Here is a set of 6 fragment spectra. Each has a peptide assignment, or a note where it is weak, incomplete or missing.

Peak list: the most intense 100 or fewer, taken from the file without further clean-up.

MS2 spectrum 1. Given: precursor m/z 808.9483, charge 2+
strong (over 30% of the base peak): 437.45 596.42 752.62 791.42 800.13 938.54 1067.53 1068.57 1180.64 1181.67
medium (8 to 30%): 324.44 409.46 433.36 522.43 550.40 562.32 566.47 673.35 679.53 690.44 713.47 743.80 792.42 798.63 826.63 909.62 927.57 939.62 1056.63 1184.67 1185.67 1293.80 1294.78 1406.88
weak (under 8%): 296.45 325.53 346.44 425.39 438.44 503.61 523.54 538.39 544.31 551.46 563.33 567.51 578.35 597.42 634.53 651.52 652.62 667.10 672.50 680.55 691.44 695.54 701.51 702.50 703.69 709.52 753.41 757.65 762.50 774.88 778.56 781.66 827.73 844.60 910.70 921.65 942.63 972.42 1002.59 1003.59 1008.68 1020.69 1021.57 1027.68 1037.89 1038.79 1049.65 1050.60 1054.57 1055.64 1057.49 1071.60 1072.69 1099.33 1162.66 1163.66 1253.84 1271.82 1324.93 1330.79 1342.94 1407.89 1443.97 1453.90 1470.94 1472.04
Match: unassigned

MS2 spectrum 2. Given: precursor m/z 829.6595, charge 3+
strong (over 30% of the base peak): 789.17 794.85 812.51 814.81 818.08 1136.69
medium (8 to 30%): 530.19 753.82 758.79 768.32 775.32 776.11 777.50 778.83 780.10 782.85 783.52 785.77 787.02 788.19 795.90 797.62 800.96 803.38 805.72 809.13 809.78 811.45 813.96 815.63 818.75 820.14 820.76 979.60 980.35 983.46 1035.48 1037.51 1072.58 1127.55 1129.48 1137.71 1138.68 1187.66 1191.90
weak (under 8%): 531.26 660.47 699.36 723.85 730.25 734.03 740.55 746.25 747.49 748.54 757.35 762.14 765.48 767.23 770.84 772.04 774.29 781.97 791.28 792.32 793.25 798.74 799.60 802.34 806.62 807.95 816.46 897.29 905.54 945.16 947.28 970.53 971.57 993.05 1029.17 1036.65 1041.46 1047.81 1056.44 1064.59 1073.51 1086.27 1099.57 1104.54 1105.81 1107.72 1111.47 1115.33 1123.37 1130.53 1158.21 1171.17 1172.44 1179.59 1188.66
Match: unassigned

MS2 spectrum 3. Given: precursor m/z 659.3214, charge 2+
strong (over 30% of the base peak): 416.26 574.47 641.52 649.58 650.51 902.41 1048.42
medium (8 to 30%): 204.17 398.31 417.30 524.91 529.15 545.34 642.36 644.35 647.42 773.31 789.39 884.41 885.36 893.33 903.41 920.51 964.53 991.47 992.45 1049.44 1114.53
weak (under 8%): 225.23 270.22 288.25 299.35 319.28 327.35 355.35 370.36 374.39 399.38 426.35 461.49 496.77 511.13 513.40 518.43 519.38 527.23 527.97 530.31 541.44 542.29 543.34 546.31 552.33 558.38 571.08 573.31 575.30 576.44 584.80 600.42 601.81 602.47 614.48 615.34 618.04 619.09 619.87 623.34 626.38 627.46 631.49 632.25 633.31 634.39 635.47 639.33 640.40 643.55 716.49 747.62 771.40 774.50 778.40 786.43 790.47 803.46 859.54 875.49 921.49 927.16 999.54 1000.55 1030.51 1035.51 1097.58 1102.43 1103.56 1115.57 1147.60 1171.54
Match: YYVTDFIPDGK, 60%; or YYVTDFPIDGK, 15%; or anything else, 25%
The peaks leave doubt about the order of one residue pair.
Interpreted peaks, taking the likeliest candidate: 204.17 (y(2)) | 319.28 (y(3)) | 416.26 (y(4)) | 991.47 (y(9)) | 426.35 (b(3)) | 527.23 (b(4)) | 789.39 (b(6)) | 902.41 (b(7)) | 999.54 (b(8)) | 1114.53 (b(9)) | 1171.54 (b(10)) | 773.31 (y(7)-H2O) | 771.40 (b(6)-H2O) | 884.41 (b(7)-H2O) | 398.31 (a(3) or y(4)-H2O) | 650.51 (prec-H2O 2+) | 417.30 (y(4) isotope) | 774.50 (y(7)-H2O isotope) | 790.47 (b(6) isotope) | 885.36 (b(7)-H2O isotope) | 903.41 (b(7) isotope) | 1000.55 (b(8) isotope) | 1115.57 (b(9) isotope)

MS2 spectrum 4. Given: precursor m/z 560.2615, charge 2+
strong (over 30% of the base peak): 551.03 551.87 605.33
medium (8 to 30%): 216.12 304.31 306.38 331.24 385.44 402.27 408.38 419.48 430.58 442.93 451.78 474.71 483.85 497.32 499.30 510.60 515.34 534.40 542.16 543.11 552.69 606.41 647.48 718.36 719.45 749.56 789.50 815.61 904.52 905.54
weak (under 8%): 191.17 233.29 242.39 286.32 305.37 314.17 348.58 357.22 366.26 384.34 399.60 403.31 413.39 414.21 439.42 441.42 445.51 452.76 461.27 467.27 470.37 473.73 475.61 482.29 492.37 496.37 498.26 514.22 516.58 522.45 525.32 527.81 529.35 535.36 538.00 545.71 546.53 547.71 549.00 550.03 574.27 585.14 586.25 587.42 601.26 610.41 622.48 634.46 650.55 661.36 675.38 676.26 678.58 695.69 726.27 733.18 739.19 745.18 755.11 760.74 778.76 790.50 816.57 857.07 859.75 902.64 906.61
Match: TNDAIVDDEK, 30%; or anything else, 70%
Interpreted peaks: 605.33 (y(5)) | 718.36 (y(6)) | 789.50 (y(7)) | 904.52 (y(8)) | 216.12 (b(2)) | 331.24 (b(3)) | 402.27 (b(4)) | 515.34 (b(5)) | 314.17 (b(3)-NH3) | 384.34 (b(4)-H2O) | 497.32 (b(5)-H2O) | 551.03 (prec-H2O 2+) | 403.31 (b(4) isotope) | 606.41 (y(5) isotope) | 719.45 (y(6) isotope) | 790.50 (y(7) isotope)

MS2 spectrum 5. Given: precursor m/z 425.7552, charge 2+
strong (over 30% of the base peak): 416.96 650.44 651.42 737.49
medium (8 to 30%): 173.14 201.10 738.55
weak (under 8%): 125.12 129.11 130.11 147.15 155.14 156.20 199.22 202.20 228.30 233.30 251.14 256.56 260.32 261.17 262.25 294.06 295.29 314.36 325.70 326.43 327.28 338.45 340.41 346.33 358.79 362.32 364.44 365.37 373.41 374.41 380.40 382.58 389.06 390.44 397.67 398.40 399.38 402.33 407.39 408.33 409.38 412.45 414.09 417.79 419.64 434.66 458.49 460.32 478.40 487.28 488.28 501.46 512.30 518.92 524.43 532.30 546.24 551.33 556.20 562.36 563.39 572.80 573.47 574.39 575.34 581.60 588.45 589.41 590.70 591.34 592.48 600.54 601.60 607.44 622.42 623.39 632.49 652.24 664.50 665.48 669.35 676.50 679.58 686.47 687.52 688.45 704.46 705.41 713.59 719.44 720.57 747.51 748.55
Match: LSYNIIK, 95%
Formula: C40H67N9O11
Theoretical neutral mass: 849.4960 Da
Error: -0.2 ppm
Interpreted peaks: 147.15 (y(1)) | 260.32 (y(2)) | 373.41 (y(3)) | 487.28 (y(4)) | 650.44 (y(5)) | 737.49 (y(6)) | 201.10 (b(2)) | 591.34 (b(5)) | 704.46 (b(6)) | 719.44 (y(6)-H2O) | 573.47 (b(5)-H2O) | 574.39 (b(5)-NH3) | 686.47 (b(6)-H2O) | 173.14 (a(2)) | 416.96 (prec-H2O 2+) | 488.28 (y(4) isotope) | 575.34 (b(5)-NH3 isotope) | 592.48 (b(5) isotope) | 651.42 (y(5) isotope) | 705.41 (b(6) isotope) | 720.57 (y(6)-H2O isotope) | 738.55 (y(6) isotope)

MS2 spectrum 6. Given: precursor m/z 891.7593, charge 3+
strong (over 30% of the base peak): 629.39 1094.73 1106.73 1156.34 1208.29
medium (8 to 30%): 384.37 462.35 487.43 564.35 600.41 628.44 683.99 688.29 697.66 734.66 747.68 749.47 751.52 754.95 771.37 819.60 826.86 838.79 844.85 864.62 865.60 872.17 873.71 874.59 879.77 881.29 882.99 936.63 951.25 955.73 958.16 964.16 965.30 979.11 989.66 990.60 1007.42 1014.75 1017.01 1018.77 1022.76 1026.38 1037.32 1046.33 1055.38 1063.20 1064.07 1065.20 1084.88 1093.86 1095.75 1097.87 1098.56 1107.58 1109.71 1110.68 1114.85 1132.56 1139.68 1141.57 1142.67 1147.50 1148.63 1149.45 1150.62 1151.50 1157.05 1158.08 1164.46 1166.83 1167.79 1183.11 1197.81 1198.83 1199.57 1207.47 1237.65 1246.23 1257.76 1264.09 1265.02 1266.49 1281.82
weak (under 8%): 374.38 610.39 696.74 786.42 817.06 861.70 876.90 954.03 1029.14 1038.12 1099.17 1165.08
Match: no reliable match

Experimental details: Species in the dataset: Bathymodiolus thermophilus and Bathymodiolus azoricus. Digest: trypsin. Fragment tolerance: 0.5 m/z.